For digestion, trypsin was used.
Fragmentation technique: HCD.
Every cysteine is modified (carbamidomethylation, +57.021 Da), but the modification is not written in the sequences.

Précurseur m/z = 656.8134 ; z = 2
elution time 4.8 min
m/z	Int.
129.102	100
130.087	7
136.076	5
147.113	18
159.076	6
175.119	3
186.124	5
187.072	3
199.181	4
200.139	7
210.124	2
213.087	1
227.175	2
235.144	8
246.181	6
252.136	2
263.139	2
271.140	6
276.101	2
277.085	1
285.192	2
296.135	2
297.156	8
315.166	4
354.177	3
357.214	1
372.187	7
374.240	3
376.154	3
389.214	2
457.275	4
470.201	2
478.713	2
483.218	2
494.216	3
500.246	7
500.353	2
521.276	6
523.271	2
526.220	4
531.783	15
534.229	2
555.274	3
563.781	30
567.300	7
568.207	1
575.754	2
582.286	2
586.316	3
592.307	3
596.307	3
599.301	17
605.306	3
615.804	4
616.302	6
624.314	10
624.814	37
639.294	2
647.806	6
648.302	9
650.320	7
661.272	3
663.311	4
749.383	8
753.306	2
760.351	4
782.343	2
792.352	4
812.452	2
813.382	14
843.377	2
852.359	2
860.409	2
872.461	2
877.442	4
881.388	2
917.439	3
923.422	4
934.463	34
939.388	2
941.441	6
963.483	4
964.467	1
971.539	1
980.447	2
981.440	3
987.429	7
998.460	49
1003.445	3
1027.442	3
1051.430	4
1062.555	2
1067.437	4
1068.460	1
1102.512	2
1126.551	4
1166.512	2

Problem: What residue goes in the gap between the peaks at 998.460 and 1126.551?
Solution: The step is 128.091; lysine (K) has residue mass 128.095 and matches it.

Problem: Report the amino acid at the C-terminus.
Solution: K, that is, lysine.

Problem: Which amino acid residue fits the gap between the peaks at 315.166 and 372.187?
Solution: Observed difference: 57.021. Matching residue: glycine (G). Residue mass: 57.021.

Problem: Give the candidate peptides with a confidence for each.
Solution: DAKGQYDM(ox)QLK [secure]

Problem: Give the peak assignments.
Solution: {"y1": 147.113, "y5": 650.320, "y6": 813.382, "y7": 941.441, "y8": 998.460, "y9": 1126.551, "y9++": 563.781, "y10++": 599.301, "b2": 187.072, "b3": 315.166, "b4": 372.187, "b5": 500.246, "b6": 663.311, "b10": 1166.512, "y1-H2O": 129.102, "y1-NH3": 130.087, "y5-CH4SO": 586.316, "y6-CH4SO": 749.383, "y7-CH4SO": 877.442, "y7-H2O": 923.422, "y8-CH4SO": 934.463, "y8-H2O": 980.447, "y8-NH3": 981.440, "y9-CH4SO": 1062.555, "y9-CH4SO++": 531.783, "y9-NH3++": 555.274, "y10-CH4SO++": 567.300, "b3-H2O": 297.156, "b4-H2O": 354.177, "b5-NH3": 483.218, "b10-CH4SO": 1102.512, "a2": 159.076, "prec-CH4SO++": 624.814, "prec-H2O++": 647.806, "prec-NH3++": 648.302, "imm Y": 136.076}

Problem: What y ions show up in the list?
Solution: y1, y5, y6, y7, y8, y9 and y10.

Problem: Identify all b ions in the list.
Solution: b2, b3, b4, b5, b6 and b10.